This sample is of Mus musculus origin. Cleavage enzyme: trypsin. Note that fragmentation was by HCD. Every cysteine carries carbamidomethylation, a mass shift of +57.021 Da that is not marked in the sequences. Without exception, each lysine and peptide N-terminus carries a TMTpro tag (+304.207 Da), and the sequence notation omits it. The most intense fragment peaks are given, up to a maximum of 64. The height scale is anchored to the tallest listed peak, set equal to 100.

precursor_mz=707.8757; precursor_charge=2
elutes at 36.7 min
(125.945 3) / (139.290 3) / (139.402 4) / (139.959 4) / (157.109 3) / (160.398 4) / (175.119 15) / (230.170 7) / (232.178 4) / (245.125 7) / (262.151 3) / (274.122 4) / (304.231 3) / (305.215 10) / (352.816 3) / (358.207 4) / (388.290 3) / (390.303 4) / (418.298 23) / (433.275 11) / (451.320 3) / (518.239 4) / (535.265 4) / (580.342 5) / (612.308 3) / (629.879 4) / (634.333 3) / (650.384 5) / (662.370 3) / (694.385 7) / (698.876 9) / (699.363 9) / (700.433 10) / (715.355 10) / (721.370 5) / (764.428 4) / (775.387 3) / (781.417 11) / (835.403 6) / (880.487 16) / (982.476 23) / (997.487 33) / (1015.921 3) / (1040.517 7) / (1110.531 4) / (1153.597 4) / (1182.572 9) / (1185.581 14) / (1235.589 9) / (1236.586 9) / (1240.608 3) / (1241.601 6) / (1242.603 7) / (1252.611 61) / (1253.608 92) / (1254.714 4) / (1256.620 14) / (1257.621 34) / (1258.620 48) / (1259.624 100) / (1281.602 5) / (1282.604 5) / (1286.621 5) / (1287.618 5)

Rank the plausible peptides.
- QFNSVCLSR | confident

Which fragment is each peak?
y1-H2O = 157.109 | y1 = 175.119 | y2-NH3 = 245.125 | y2 = 262.151 | whole tag = 305.215 | y3-NH3 = 358.207 | b1 = 433.275 | y4-NH3 = 518.239 | y4 = 535.265 | b2 = 580.342 | y5 = 634.333 | b3 = 694.385 | p-H2O²⁺ = 698.876 | p-NH3²⁺ = 699.363 | y6 = 721.370 | b4 = 781.417 | y7 = 835.403 | b5 = 880.487 | y8 = 982.476 | b6 = 1040.517 | b7 = 1153.597

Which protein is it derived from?
Agrin (Agrn, A2ASQ1), residues 295 to 303.

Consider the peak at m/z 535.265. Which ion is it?
What appears at m/z 535.265 is y4, namely the last 4 residues (CLSR), charge 1+.